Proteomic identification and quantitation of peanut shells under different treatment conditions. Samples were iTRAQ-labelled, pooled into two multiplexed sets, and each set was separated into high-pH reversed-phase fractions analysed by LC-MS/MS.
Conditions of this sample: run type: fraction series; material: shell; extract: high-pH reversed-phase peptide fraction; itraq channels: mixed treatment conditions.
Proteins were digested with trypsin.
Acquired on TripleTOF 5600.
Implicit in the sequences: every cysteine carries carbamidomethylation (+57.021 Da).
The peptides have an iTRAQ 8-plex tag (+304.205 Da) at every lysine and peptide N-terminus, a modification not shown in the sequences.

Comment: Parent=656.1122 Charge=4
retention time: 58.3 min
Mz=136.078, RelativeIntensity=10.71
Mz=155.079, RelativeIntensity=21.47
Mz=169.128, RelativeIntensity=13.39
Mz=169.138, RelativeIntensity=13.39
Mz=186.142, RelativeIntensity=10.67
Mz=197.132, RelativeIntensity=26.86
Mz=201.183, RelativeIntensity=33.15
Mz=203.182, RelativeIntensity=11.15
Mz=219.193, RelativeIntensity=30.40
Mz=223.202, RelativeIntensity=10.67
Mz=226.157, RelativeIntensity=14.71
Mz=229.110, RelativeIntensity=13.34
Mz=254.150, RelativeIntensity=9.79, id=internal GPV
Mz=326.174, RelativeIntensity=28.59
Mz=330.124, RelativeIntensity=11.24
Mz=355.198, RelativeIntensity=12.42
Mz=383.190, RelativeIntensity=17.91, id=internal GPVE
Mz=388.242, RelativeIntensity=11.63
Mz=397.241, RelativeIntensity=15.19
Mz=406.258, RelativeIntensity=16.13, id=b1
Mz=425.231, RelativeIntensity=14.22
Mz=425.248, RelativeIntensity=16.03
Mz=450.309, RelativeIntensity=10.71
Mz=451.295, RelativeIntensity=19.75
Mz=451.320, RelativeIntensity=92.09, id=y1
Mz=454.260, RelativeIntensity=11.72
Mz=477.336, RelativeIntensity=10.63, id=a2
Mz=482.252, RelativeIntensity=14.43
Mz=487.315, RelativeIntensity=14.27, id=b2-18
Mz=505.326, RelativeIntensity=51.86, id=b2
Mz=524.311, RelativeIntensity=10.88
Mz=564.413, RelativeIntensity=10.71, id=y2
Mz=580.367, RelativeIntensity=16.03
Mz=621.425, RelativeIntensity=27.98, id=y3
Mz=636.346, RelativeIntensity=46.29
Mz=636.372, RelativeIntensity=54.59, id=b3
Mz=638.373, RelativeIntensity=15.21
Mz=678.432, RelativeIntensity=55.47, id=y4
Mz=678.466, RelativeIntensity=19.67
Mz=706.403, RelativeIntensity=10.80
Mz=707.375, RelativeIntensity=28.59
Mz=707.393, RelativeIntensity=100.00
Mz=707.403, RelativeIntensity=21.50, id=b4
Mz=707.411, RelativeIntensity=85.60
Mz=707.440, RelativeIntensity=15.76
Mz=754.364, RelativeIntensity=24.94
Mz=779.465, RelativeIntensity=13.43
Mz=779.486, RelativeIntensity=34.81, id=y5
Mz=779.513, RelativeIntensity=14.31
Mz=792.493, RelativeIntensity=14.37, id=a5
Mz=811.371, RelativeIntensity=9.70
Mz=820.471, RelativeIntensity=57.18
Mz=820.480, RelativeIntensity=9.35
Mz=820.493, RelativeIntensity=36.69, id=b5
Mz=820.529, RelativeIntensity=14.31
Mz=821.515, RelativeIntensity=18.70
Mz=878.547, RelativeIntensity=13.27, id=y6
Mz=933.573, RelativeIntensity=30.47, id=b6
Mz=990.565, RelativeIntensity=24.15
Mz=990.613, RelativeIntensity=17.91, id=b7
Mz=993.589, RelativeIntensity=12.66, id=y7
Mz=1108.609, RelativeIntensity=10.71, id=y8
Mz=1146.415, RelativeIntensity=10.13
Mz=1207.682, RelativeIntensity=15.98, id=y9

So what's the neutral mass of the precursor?
The neutral mass is 2620.420 Da, from (m/z − 1.00728) × 4.

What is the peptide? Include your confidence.
1. TVMAILGPVEVVDDVTGGLK 99%

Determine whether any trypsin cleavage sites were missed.
No missed cleavages.

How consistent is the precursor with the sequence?
Theoretical m/z 656.1316; mass error -29.5 ppm.